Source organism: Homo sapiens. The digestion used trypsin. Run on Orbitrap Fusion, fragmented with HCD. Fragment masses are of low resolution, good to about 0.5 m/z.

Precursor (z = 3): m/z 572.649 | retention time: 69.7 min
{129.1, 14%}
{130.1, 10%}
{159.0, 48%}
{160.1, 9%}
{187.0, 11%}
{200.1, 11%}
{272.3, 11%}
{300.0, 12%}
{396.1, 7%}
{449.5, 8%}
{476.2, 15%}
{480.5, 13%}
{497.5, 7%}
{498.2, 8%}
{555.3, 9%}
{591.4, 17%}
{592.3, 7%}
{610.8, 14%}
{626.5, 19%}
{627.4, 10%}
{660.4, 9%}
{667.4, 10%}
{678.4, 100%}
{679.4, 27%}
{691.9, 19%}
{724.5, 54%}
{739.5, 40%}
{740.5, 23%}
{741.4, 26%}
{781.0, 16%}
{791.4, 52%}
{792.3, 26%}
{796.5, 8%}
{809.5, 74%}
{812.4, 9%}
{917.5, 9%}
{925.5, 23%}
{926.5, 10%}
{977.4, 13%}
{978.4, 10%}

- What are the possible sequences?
  LKELAALWLSDNQSK (very high)

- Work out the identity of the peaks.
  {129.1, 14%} [y1-H2O]
{130.1, 10%} [?]
{159.0, 48%} [Imm-W]
{160.1, 9%} [?]
{187.0, 11%} [?]
{200.1, 11%} [?]
{272.3, 11%} [?]
{300.0, 12%} [?]
{396.1, 7%} [y7^2]
{449.5, 8%} [?]
{476.2, 15%} [y4]
{480.5, 13%} [?]
{497.5, 7%} [?]
{498.2, 8%} [?]
{555.3, 9%} [b5]
{591.4, 17%} [y5]
{592.3, 7%} [y5 isotope]
{610.8, 14%} [?]
{626.5, 19%} [b6]
{627.4, 10%} [b6 isotope]
{660.4, 9%} [y6-H2O]
{667.4, 10%} [?]
{678.4, 100%} [y6]
{679.4, 27%} [y6 isotope]
{691.9, 19%} [?]
{724.5, 54%} [?]
{739.5, 40%} [b7]
{740.5, 23%} [b7 isotope]
{741.4, 26%} [?]
{781.0, 16%} [?]
{791.4, 52%} [y7]
{792.3, 26%} [y7 isotope]
{796.5, 8%} [?]
{809.5, 74%} [?]
{812.4, 9%} [?]
{917.5, 9%} [?]
{925.5, 23%} [b8]
{926.5, 10%} [b8 isotope]
{977.4, 13%} [y8]
{978.4, 10%} [?]

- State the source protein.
  Leucine-rich repeat-containing protein 7 (LRRC7, Q96NW7), residues 390 to 404.

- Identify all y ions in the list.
  y4, y5, y6, y7 and y8.